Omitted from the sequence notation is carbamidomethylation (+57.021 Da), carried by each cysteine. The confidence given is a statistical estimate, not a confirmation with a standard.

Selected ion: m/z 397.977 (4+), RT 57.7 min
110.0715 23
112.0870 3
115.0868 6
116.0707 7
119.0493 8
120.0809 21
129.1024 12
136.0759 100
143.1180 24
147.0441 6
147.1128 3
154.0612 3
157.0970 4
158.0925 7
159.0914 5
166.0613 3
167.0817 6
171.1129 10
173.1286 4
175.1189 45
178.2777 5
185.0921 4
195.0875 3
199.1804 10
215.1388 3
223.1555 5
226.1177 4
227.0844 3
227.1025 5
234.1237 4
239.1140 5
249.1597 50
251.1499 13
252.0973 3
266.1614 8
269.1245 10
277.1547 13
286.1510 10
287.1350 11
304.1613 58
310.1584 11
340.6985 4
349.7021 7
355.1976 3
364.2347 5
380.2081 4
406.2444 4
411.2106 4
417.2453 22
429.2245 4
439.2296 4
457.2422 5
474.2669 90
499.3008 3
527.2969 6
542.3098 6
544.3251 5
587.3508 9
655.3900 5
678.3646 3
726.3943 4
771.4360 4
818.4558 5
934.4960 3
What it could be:
1. YIIHKYPSLGLER | very high
Modified residues: none
Molecular formula: C75H117N19O19
Bonds covered: 9 of 12
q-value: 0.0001
Species: Mus musculus
Peak identities:
110.0715 23 immonium H
112.0870 3 immonium R-NH3
115.0868 6 ?
116.0707 7 ?
119.0493 8 ?
120.0809 21 ?
129.1024 12 ?
136.0759 100 immonium Y
143.1180 24 internal LG-CO
147.0441 6 ?
147.1128 3 ?
154.0612 3 ?
157.0970 4 internal PS-CO
158.0925 7 y1-NH3
159.0914 5 ?
166.0613 3 ?
167.0817 6 internal PS-H2O
171.1129 10 internal LG
173.1286 4 ?
175.1189 45 y1
178.2777 5 ?
185.0921 4 internal PS
195.0875 3 ?
199.1804 10 ?
215.1388 3 ?
223.1555 5 internal IH-CO
226.1177 4 ?
227.0844 3 ?
227.1025 5 ?
234.1237 4 ?
239.1140 5 ?
249.1597 50 a2
251.1499 13 internal IH
252.0973 3 ?
266.1614 8 internal HK
269.1245 10 ?
277.1547 13 b2
286.1510 10 y2-H2O
287.1350 11 y2-NH3
304.1613 58 y2
310.1584 11 ?
340.6985 4 ?
349.7021 7 ?
355.1976 3 internal PSLG
364.2347 5 internal IIH
380.2081 4 ?
406.2444 4 ?
411.2106 4 ?
417.2453 22 y3
429.2245 4 internal HKY
439.2296 4 ?
457.2422 5 y4-NH3
474.2669 90 y4
499.3008 3 a4
527.2969 6 b4
542.3098 6 internal IHKY
544.3251 5 ?
587.3508 9 y5
655.3900 5 b5
678.3646 3 ?
726.3943 4 ?
771.4360 4 y7
818.4558 5 b6
934.4960 3 y8

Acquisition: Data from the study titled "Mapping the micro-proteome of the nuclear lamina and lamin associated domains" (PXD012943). The material is from Mus musculus. Nuclei isolated, lysed in urea, trypsin digested, biotinylated peptides enriched with anti-biotin antibody (BioSITe), C18 desalted; nanoLC-MS/MS on Orbitrap Fusion Lumos, 95 min gradient, HCD. Enzymatic digestion was performed using trypsin. Peptide fragmentation: HCD.